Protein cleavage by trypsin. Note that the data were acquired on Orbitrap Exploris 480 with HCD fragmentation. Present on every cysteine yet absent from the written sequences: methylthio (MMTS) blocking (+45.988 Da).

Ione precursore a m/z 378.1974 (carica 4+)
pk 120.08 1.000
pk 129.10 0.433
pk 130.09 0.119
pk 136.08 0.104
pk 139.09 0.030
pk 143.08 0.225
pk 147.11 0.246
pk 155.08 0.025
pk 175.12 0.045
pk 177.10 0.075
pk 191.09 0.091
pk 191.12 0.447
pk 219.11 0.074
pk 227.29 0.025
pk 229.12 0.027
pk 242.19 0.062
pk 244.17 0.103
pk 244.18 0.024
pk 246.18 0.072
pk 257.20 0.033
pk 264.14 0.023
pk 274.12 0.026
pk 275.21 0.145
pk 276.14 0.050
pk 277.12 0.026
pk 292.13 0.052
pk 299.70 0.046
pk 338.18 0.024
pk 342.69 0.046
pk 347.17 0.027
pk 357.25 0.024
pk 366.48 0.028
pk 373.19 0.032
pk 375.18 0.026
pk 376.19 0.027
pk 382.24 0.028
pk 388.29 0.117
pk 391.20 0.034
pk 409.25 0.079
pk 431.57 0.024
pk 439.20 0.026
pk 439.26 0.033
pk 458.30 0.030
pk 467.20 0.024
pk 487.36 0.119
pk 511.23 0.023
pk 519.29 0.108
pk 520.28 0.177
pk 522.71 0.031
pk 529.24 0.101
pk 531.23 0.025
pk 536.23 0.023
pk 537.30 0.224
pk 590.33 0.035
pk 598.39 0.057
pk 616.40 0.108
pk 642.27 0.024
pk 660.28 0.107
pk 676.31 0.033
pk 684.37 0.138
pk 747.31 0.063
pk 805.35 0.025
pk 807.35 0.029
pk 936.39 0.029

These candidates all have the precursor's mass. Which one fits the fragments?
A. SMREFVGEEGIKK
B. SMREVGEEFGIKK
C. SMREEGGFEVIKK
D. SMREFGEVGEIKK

Answer: C

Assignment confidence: almost certain, 99%
Fragment annotation: 120.08: F immonium; 129.10: y1-H2O; 130.09: y1-NH3; 147.11: y1; 191.09: a2; 244.18: y4^2+; 257.20: y2-H2O; 275.21: y2; 299.70: y5-H2O^2+; 375.18: b3; 376.19: FEV internal; 382.24: y6^2+; 388.29: y3; 439.26: y8^2+; 487.36: y4; 598.39: y5-H2O; 616.40: y5; 747.31: b7